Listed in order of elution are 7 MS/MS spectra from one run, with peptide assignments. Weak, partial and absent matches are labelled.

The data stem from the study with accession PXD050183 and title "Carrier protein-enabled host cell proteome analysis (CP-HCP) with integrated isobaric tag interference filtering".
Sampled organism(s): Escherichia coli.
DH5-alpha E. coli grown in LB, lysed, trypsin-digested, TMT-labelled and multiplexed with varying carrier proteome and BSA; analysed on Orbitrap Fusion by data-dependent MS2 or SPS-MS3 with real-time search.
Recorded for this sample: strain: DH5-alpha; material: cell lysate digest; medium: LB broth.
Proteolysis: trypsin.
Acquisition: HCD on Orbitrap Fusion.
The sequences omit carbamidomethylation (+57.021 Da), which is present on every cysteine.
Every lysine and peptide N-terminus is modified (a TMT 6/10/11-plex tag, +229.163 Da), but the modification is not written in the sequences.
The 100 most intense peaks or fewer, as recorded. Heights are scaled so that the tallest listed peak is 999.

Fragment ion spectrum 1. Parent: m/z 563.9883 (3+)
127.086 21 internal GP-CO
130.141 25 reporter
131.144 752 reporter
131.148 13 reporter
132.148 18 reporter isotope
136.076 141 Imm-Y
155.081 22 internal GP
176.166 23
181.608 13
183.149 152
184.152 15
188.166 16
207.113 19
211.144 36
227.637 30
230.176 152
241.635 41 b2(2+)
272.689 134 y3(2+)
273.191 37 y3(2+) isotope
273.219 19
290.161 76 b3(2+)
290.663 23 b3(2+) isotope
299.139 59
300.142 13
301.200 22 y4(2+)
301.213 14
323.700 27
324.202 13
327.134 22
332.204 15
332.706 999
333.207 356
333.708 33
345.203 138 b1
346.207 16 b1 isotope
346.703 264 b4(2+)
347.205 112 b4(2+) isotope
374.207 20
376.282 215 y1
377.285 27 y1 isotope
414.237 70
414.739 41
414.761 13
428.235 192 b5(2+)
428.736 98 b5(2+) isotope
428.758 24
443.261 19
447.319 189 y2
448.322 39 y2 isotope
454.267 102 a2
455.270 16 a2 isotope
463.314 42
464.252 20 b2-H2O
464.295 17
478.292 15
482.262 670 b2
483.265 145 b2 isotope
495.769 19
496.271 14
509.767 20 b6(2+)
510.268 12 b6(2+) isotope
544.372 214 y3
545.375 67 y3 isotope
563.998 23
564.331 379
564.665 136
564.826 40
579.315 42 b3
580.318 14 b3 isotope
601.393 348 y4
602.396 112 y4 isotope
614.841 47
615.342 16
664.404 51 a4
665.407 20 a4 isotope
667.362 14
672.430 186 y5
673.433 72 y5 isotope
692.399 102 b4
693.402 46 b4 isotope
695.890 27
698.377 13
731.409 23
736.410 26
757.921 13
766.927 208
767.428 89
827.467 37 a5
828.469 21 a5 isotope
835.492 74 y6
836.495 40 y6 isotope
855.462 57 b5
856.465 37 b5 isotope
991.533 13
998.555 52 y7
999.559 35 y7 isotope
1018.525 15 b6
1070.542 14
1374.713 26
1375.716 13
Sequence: DHPIYYAGPAK - 99%
Error: +8.2 ppm

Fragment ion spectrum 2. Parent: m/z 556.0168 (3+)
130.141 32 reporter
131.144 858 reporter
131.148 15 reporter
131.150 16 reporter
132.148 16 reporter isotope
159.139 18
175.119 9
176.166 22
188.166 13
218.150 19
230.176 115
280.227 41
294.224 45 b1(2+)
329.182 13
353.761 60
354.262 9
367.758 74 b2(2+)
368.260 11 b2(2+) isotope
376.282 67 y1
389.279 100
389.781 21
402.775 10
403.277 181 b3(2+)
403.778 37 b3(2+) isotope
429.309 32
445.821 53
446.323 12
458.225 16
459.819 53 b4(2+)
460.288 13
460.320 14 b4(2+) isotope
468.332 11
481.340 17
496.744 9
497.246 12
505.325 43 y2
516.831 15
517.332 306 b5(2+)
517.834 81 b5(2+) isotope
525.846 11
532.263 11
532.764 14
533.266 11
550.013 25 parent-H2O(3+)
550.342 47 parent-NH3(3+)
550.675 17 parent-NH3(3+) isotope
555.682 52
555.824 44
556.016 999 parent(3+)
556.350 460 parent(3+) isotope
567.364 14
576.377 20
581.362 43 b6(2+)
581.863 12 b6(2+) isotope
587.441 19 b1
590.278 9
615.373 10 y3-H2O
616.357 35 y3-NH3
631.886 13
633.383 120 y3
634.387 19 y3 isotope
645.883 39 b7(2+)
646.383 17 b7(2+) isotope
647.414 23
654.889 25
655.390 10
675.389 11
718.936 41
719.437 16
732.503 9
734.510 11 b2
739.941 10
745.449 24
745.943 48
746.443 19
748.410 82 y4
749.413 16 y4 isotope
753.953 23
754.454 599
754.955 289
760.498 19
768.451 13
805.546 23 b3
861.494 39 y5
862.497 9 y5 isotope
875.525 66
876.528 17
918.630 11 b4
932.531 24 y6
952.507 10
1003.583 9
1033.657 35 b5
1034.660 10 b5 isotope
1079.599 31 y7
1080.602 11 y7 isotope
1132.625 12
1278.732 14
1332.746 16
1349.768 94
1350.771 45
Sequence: KFAIDQEK - 99%
Error: +12.9 ppm
Protein: Transaldolase B (talB, P0A871)
Residues: 301-308

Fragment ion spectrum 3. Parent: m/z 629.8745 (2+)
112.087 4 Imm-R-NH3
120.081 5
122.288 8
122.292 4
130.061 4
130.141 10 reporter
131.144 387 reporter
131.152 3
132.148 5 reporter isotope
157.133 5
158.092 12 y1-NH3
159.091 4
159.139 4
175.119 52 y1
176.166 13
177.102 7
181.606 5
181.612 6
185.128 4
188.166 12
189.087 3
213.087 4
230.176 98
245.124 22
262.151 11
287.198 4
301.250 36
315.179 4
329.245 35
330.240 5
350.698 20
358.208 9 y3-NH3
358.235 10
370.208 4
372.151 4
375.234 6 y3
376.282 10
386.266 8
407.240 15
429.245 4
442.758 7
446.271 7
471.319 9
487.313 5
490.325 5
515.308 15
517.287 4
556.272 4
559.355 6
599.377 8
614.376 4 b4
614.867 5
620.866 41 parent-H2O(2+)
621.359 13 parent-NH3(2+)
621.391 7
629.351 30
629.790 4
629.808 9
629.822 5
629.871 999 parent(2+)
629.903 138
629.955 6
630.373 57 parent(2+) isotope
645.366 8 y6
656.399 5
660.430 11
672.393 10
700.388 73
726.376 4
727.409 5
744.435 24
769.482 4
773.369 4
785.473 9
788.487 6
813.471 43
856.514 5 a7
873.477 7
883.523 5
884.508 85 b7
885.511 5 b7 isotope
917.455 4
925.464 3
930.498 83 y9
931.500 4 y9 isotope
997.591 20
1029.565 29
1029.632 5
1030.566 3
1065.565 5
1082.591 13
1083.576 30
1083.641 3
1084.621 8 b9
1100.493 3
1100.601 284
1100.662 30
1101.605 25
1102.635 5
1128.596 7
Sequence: VVADGVNSLR - 60%; alternatively VVADGVNLSR - 25%
The order of two neighbouring residues is in doubt.

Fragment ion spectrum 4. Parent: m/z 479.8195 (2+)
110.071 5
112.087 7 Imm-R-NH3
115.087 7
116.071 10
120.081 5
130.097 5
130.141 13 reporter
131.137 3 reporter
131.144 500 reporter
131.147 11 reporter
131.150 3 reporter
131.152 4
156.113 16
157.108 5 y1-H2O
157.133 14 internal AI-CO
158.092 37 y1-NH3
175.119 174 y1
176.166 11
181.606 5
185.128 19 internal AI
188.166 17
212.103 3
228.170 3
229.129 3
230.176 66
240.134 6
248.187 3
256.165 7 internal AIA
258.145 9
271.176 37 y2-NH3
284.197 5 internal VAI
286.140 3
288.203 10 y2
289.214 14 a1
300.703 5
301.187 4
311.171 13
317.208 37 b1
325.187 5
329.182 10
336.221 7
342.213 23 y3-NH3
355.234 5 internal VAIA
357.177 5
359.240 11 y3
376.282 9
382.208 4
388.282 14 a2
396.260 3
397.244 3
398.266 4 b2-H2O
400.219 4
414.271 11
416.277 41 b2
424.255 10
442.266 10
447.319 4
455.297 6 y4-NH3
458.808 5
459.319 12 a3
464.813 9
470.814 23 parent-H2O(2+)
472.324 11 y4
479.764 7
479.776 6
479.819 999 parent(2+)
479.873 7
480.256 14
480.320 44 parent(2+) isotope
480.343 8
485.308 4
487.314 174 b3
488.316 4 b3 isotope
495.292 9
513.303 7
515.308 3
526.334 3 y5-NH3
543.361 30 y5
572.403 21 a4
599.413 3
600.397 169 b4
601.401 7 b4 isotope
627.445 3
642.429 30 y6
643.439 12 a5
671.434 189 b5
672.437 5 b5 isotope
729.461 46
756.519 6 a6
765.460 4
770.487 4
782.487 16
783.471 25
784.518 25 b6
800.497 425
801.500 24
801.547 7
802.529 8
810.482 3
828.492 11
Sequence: SVAIALR - 95%
Error: +7.3 ppm
Protein: ATP-dependent protease ATPase subunit HslU (hslU, P0A6H6)
Residues: 26-32

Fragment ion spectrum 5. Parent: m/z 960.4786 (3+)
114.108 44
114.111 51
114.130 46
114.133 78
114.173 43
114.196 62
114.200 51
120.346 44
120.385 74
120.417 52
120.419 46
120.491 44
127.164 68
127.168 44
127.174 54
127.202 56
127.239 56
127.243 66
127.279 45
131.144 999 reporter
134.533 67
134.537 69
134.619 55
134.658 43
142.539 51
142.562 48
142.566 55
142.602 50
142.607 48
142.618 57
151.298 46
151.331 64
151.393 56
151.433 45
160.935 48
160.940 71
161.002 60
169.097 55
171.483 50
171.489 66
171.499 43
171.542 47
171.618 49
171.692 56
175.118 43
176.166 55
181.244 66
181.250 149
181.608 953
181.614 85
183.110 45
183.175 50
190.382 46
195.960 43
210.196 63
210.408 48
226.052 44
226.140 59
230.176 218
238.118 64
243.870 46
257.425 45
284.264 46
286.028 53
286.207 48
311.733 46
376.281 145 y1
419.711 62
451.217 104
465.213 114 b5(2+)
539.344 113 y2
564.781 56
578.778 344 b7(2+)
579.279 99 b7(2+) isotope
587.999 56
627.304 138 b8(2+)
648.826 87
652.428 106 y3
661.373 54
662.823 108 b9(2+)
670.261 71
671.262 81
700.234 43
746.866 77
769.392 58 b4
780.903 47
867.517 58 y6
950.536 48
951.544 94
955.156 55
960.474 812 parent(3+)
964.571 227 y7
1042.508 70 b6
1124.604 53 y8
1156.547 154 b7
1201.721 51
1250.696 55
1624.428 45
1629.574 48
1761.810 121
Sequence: LCEHCLNPACVATCPSGAIYK - 99%
Error: +4.7 ppm
Protein: Respiratory nitrate reductase 1 beta chain (narH, P11349)
Residues: 183-203

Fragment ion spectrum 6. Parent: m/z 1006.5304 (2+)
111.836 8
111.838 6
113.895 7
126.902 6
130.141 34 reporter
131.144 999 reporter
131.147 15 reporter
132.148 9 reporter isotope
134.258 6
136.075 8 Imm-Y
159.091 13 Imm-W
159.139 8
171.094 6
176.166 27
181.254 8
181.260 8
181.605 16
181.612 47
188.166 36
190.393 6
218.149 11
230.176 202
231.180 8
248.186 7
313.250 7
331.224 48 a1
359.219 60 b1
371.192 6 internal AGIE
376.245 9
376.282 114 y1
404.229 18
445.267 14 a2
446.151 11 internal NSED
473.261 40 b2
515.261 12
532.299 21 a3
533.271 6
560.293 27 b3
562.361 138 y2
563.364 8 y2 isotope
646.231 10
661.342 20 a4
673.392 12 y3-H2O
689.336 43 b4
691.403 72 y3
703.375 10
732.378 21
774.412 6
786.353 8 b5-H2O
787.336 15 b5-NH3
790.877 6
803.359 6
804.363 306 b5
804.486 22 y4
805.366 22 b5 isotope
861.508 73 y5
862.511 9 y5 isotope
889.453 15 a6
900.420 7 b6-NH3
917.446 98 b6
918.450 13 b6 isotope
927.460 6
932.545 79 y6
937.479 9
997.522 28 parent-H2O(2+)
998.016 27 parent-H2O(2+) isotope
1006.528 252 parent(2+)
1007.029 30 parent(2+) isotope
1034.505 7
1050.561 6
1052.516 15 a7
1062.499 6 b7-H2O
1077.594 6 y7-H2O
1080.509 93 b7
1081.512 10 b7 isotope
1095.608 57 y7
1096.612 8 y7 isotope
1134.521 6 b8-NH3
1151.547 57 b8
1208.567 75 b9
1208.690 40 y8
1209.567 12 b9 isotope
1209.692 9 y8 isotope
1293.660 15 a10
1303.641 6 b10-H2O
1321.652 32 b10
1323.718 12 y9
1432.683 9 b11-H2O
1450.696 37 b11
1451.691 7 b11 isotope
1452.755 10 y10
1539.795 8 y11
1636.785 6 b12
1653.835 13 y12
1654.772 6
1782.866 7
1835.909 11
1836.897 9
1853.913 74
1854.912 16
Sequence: ENSEDIYAGIEWK - 99%
Error: +7.9 ppm
Protein: Isocitrate dehydrogenase [NADP] (icd, P08200)
Residues: 154-166

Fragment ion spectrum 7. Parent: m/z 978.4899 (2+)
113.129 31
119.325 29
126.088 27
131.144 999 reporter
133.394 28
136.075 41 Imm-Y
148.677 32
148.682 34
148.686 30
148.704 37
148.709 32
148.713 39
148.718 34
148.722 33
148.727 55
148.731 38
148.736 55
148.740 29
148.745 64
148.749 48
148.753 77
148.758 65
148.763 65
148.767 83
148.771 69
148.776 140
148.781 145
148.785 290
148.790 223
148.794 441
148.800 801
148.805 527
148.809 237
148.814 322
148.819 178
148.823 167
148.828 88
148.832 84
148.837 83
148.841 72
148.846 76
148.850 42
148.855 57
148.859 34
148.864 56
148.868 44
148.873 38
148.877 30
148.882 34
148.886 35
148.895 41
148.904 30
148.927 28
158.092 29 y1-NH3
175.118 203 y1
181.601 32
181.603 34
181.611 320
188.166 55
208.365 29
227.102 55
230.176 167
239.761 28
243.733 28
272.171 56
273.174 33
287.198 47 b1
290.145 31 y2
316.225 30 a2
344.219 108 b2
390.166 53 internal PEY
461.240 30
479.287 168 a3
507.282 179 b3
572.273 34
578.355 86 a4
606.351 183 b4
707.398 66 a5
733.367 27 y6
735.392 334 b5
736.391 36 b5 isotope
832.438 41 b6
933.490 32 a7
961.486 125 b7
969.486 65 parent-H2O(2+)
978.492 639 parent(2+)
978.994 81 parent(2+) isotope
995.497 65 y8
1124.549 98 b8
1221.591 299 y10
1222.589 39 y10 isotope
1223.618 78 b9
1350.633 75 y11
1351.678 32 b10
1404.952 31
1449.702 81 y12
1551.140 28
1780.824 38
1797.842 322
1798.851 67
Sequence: GGYVEPEYVQAMLDR - 99%
Error: -0.5 ppm
Protein: PTS system mannitol-specific EIICBA component (mtlA, P00550)
Residues: 524-538